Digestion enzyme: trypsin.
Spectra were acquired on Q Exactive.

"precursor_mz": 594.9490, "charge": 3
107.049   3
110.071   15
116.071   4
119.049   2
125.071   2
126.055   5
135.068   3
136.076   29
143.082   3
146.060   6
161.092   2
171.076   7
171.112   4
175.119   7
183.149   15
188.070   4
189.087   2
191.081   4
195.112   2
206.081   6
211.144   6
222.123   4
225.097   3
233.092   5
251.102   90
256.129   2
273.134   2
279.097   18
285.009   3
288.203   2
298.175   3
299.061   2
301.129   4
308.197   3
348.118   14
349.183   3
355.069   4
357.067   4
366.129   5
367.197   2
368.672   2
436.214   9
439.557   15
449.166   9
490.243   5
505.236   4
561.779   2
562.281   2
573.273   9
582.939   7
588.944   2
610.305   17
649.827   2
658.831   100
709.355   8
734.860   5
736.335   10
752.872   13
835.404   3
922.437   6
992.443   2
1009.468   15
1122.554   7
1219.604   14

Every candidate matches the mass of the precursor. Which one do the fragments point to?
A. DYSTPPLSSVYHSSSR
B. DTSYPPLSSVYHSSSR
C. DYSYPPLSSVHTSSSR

A, sequence DYSTPPLSSVYHSSSR. For the b and y ions, the match counts are 19 for A, 15 for B and 7 for C.

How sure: 99%
Fragment assignments: y1 at 175.12; y3 at 349.18; y4 at 436.21; y5 at 573.27; y6 at 736.34; y6^2+ at 368.67; y7 at 835.40; y8 at 922.44; y9 at 1009.47; y9^2+ at 505.24; y10 at 1122.55; y10^2+ at 561.78; y11 at 1219.60; y11^2+ at 610.31; y12^2+ at 658.83; y13^2+ at 709.36; y14^2+ at 752.87; b2 at 279.10; b3 at 366.13; y9-NH3 at 992.44; y12-H2O^2+ at 649.83; b3-H2O at 348.12; b4-H2O at 449.17; a2 at 251.10; precursor-H2O^3+ at 588.94; ST-CO internal at 161.09; ST-H2O internal at 171.08; PL-CO internal at 183.15; ST internal at 189.09; PP internal at 195.11; PL internal at 211.14; HS internal at 225.10; YH-CO internal at 273.13; PLS internal at 298.18; YH internal at 301.13; PPL internal at 308.20; immonium H at 110.07; immonium Y at 136.08; y10^2+ iso1 at 562.28